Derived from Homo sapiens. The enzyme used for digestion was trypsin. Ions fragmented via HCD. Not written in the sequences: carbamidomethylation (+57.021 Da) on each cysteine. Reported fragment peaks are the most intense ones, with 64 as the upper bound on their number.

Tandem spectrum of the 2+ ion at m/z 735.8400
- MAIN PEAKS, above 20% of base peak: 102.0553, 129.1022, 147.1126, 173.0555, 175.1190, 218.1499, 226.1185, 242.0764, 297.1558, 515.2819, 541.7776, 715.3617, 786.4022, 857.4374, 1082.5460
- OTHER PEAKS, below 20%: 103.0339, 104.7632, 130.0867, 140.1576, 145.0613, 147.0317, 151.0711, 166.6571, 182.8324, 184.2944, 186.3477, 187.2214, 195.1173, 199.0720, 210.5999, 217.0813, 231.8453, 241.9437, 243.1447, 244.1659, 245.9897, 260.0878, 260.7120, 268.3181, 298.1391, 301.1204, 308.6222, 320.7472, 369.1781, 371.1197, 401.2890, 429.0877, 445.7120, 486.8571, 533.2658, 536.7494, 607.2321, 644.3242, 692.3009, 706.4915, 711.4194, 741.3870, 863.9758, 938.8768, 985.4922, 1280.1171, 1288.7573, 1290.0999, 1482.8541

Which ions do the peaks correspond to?
147.1126  y1 +K
218.1499  y2 +A
515.2819  y5 +PAE
644.3242  y6 +E
715.3617  y7 +A
786.4022  y8 +A
857.4374  y9 +A
985.4922  y10 +Q
1082.5460  y11 +P
541.7776  y11^2+
173.0555  b1 +(carb)-E
260.0878  b2 +S
129.1022  y1-H2O
130.0867  y1-NH3
533.2658  y11-NH3^2+
242.0764  b2-H2O
371.1197  b3-H2O
145.0613  a1
199.0720  int(SE-H2O)
217.0813  int(SE)
226.1185  int(PQ)
297.1558  int(PQA)
298.1391  int(AEP)
369.1781  int(AAEP)
102.0553  imm(E)

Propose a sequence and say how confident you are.
(carb)-ESEPQAAAEPAEAK
Confidence: very high, 99%

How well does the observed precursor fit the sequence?
m/z calculated: 735.8390. Resulting error: +1.4 ppm.

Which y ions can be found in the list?
y1, y2, y5, y6, y7, y8, y9, y10 and y11.

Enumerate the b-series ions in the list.
b1 and b2.

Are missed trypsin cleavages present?
Count: 0.